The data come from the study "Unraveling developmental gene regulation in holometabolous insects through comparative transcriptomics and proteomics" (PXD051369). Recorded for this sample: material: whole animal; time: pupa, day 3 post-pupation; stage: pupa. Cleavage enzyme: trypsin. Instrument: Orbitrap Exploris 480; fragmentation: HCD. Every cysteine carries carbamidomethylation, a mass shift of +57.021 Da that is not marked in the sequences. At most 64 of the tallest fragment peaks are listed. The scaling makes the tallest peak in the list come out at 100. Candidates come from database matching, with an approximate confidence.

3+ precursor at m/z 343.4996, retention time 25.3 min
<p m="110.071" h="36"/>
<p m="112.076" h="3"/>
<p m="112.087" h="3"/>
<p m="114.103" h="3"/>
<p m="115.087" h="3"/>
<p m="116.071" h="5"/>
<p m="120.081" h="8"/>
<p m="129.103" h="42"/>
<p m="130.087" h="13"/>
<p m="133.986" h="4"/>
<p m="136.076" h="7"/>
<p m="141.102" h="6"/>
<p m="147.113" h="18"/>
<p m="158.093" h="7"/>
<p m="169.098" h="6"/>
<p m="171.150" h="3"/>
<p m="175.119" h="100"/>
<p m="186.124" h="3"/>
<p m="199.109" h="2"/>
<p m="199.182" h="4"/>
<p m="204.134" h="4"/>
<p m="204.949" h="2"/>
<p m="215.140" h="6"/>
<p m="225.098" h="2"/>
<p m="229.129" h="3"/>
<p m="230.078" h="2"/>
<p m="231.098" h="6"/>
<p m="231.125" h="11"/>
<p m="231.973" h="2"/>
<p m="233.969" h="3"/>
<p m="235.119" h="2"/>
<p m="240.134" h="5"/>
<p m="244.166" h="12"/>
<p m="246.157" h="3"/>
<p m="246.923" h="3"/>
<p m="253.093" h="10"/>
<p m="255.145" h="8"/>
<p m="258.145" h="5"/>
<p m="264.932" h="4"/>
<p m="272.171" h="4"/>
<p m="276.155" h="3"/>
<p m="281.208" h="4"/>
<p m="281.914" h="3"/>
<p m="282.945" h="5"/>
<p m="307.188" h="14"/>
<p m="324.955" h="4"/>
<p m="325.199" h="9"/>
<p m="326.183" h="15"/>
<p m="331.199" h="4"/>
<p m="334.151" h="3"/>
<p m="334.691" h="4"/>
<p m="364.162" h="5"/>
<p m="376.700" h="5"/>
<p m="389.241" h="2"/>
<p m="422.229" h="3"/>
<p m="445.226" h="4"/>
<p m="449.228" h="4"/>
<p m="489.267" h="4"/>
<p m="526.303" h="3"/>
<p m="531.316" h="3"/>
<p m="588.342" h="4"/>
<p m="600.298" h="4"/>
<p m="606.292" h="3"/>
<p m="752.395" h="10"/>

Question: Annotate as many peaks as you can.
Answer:
147.11: y1 +K
244.17: y2 +P
331.20: y3 +S
531.32: y5 +SI
334.69: y6^2 +H
449.23: y8^2 +ND
129.10: y1-H2O
130.09: y1-NH3
110.07: imm. H

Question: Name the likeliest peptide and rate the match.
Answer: {"MNDHSISPK": "99%"}

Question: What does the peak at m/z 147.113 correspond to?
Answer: The ion observed at m/z 147.113 is y1. It represents the last residue (K), charge 1+.